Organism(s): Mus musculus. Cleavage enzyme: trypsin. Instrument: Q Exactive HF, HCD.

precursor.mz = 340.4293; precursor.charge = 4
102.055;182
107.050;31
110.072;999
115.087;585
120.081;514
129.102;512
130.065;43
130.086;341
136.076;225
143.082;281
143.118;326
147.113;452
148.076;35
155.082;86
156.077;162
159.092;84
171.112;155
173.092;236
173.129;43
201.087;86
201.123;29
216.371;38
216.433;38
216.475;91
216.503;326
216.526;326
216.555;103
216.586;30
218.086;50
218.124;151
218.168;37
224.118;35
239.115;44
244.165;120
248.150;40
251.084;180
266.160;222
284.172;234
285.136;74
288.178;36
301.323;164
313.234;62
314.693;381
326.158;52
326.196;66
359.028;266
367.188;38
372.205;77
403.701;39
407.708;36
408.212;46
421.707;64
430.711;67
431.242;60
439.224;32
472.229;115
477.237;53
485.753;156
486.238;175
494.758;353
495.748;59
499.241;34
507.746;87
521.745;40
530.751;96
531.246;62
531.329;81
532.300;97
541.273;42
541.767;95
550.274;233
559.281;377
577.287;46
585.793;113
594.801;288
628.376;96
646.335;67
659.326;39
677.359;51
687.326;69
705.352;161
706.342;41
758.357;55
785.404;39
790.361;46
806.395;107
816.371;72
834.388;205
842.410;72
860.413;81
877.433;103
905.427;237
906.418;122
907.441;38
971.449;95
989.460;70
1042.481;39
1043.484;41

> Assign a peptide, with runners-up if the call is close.
VAAEWRNTFHK (0.99)

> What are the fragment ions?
[(110.07, "H immonium"), (120.08, "F immonium"), (129.10, "y1-H2O"), (147.11, "y1"), (559.28, "y8++"), (494.76, "y7++"), (130.09, "y1-NH3"), (143.12, "a2"), (594.80, "y9++"), (284.17, "y2"), (550.27, "y8-H2O++"), (266.16, "y2-H2O"), (102.06, "E immonium"), (485.75, "y7-H2O++"), (171.11, "b2"), (472.23, "int(EWR)"), (585.79, "y9-H2O++"), (159.09, "W immonium"), (646.34, "y5"), (431.24, "y3"), (785.40, "y6-NH3")]

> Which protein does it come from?
2-oxoglutarate dehydrogenase complex component E1 (Ogdh, Q60597), residues 489 to 499.

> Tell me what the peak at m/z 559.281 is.
The annotation at m/z 559.281 is y8++, which stands for the last 8 residues (EWRNTFHK), charge 2+.

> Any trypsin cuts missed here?
The enzyme failed to cut after R6, giving a count of 1.

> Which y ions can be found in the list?
y1, y2, y3, y5, y7, y8 and y9.